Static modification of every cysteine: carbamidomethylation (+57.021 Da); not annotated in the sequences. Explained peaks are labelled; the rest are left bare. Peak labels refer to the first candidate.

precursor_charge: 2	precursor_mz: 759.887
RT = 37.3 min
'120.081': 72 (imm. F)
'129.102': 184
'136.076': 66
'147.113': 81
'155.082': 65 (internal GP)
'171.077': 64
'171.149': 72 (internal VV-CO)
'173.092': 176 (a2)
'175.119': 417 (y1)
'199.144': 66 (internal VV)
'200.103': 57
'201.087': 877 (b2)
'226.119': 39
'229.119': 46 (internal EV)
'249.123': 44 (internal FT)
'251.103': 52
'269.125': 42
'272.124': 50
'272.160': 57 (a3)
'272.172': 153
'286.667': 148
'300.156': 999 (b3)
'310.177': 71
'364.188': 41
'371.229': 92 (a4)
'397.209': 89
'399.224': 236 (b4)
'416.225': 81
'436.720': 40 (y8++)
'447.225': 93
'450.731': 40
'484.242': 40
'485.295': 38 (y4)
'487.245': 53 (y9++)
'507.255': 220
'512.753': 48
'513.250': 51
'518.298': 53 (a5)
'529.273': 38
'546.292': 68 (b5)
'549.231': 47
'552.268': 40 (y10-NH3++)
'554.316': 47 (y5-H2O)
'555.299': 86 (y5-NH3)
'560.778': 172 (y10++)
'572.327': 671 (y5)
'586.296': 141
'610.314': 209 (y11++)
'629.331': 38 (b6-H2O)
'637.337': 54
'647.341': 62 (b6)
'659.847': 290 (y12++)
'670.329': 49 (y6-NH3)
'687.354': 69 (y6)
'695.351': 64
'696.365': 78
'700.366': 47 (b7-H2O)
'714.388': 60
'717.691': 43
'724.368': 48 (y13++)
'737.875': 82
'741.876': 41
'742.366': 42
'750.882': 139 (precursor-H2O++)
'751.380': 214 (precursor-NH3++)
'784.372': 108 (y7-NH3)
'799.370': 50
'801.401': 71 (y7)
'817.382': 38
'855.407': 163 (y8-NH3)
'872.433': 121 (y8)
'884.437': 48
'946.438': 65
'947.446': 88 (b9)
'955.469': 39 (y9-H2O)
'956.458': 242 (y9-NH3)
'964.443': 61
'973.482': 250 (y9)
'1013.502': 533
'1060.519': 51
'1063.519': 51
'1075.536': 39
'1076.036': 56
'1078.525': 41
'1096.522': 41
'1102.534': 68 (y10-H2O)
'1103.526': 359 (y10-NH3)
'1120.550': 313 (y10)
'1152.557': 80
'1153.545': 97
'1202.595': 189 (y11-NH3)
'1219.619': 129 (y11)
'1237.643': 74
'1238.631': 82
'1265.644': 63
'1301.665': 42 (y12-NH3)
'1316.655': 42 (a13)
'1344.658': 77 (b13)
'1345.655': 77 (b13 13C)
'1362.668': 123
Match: AEVVFTANDSGPRR
Chance of being right: 0.99
Alternative assignments: none found
Cleavages seen: 11 of 13
Protein match: Transthyretin (TTR, P02766)
Protein positions: 111-124
Precursor neutral mass: 1517.759 Da
Residues the ladder does not order: G11-R13

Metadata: Taxonomy: Homo sapiens. Recorded for this sample: clinical group: histologically normal; time: fetal; material: gut; extract: basic reversed-phase peptide fractionation; method: basic reversed-phase fractionation, LTQ Orbitrap Elite; fraction: 15. Ions fragmented via HCD.